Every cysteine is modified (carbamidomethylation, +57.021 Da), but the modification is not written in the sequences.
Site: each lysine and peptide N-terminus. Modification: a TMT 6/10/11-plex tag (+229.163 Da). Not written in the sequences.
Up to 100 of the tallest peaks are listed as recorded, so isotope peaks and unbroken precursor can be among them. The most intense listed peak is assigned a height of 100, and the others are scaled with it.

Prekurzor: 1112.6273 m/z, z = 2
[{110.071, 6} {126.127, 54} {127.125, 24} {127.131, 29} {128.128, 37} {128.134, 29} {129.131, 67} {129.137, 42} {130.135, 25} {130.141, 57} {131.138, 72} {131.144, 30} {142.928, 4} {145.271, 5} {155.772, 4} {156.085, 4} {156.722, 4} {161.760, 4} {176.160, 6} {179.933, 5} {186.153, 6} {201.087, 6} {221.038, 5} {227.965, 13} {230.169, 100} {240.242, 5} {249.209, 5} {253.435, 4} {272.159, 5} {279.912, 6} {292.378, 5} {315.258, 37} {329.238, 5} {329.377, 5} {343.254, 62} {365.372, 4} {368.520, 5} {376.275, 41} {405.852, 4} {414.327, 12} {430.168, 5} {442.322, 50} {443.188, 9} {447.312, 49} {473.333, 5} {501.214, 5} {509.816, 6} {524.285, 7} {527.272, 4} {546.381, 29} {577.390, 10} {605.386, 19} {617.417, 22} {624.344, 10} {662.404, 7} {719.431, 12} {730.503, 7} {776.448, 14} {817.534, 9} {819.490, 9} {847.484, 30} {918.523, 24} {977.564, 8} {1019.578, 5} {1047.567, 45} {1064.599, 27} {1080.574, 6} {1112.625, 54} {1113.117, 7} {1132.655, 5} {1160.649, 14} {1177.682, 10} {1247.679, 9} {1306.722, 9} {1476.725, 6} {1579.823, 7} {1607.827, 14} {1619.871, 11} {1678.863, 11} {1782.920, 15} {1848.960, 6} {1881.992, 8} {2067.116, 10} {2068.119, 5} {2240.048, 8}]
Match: IVYGGGAAEISCSLAVAK
Reliability: firm, 99%
Mods: only the fixed ones | Theoretical neutral mass: 2223.2339 Da | Precursor mass error: +2.8 ppm | Bonds covered: 17 of 17 | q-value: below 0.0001
Matched peaks: 126.127 is reporter, 127.125 is reporter, 127.131 is reporter, 128.128 is reporter, 128.134 is reporter, 129.131 is reporter, 129.137 is reporter, 130.135 is reporter, 130.141 is reporter, 131.138 is reporter, 131.144 is reporter, 201.087 is AE internal, 230.169 is whole tag, 272.159 is SLA internal, 315.258 is a1, 343.254 is b1, 376.275 is y1, 414.327 is a2, 442.322 is b2, 447.312 is y2, 546.381 is y3, 577.390 is a3, 605.386 is b3, 617.417 is y4, 662.404 is b4, 719.431 is b5, 730.503 is y5, 776.448 is b6, 817.534 is y6, 819.490 is a7, 847.484 is b7, 918.523 is b8, 977.564 is y7, 1047.567 is b9, 1064.599 is y8, 1112.625 is prec++, 1113.117 is prec++ isotope, 1132.655 is a10, 1160.649 is b10, 1177.682 is y9, 1247.679 is b11, 1306.722 is y10, 1476.725 is b13-H2O, 1579.823 is a14, 1607.827 is b14, 1619.871 is y15, 1678.863 is b15, 1782.920 is y16, 1848.960 is b17, 1881.992 is y17

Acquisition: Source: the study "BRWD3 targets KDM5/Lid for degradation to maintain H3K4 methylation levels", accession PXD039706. Species sampled: Drosophila melanogaster. Sample conditions: material: embryos; time: 18-24 h after egg laying; extract: anti-HA immunoprecipitation; mixed conditions: BRWD3-HA IP and Oregon-R control IP, 3 replicates each. Enzyme: trypsin. Mass spectrometer: Orbitrap Fusion. Fragmentation method: HCD.